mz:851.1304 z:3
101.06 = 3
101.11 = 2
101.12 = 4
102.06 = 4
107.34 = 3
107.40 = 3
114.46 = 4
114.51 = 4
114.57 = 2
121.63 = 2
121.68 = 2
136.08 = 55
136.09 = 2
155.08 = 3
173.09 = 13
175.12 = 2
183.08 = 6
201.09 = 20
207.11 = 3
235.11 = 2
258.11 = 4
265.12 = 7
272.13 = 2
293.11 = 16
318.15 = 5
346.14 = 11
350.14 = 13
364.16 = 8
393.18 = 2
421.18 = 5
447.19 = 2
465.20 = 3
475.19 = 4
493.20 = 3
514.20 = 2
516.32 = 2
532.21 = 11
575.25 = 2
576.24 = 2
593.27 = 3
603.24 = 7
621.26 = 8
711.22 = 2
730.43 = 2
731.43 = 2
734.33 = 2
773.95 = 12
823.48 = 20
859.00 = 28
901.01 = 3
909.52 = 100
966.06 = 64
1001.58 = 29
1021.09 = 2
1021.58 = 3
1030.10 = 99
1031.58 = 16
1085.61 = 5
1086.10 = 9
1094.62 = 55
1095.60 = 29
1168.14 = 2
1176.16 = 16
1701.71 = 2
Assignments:
mz,ion
102.06,a1+
136.08,Imm-Y
173.09,a2+
175.12,y1+
183.08,b2-H2O+
201.09,b2+
207.11,int. AY-CO
235.11,int. AY
258.11,int. EGA
265.12,int. YE-CO
293.11,int. YE
346.14,b3-H2O+
350.14,int. YEG
364.16,b3+
421.18,int. AYEG
465.20,a4+
475.19,b4-H2O+
493.20,b4+
532.21,b5-H2O+
593.27,a6+
603.24,b6-H2O+
621.26,b6+
730.43,y12++
734.33,b7+
773.95,y13++
823.48,y14++
859.00,y15++
901.01,y16-NH3++
909.52,y16++
966.06,y17++
1001.58,y18++
1021.09,y19-H2O++
1021.58,y19-NH3++
1030.10,y19++
1085.61,y20-H2O++
1086.10,y20-NH3++
1094.62,y20++
1176.16,y21++
Assignment: EAYEGAITAVSYAEILLNQAIRR (secure)
Modifications: none
Chemical formula: C113H183N31O36
Monoisotopic mass: 2550.3442 Da
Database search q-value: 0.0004

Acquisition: This sample is of Desulfofundulus sp. TPOSR origin. Sample conditions: strain: TPOSR (DSM 110707); genome: GCF_011393055.1; material: cells; treatment: methanol (20 mM) as electron donor; time: mid-exponential phase. Cleaved with trypsin. The instrument was Orbitrap Exploris 480, and the fragmentation method was HCD.